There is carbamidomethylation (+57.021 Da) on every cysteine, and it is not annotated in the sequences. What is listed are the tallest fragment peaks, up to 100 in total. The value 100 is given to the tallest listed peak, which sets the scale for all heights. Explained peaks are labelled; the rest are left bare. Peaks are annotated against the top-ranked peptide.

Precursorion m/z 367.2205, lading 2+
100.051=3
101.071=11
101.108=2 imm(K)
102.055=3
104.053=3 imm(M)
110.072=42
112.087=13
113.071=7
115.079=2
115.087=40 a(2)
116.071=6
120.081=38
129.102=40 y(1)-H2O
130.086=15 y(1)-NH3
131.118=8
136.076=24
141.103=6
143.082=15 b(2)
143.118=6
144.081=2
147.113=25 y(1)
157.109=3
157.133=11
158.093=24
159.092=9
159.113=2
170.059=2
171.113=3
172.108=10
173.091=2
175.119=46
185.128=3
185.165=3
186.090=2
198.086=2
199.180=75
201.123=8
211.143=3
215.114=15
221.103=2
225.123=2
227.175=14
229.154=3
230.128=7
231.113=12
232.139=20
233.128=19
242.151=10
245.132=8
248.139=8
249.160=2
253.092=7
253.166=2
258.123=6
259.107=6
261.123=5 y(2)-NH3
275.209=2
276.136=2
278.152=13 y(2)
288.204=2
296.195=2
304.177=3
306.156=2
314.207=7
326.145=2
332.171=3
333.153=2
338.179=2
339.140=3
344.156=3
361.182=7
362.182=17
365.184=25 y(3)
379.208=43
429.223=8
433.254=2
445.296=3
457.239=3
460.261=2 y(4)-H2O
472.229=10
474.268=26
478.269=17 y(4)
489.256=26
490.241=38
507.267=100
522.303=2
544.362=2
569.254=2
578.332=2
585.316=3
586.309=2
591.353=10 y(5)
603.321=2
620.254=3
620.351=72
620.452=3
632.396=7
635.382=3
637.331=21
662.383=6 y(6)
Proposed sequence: AALLSMK
Chance of being right: 90%
Not ruled out: none in contention
Formula: C32H60N8O9S
Calculated mass: 732.4204 Da
Error: +8.2 ppm
Share of listed intensity explained: 19%
Backbone bonds with an ion: 6 of 6
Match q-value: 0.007
From protein: Small ribosomal subunit protein mS27 (mrp13, Q7RYW7)
Species: Neurospora crassa
Precursor neutral mass: 732.426 Da
Order not fixed by the main ion series: none

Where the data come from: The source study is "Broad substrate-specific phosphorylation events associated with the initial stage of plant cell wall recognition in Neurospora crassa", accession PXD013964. The sample is from Neurospora crassa. Sample conditions: strain: FGSC 2489; genotype: wild type; medium: Vogel's salts, pre-grown on 2% sucrose; treatment: glucomannodextrins; dose: 2 mM; time: 2 minute. The enzyme used for digestion was trypsin. Mass spectrometer used: Q Exactive.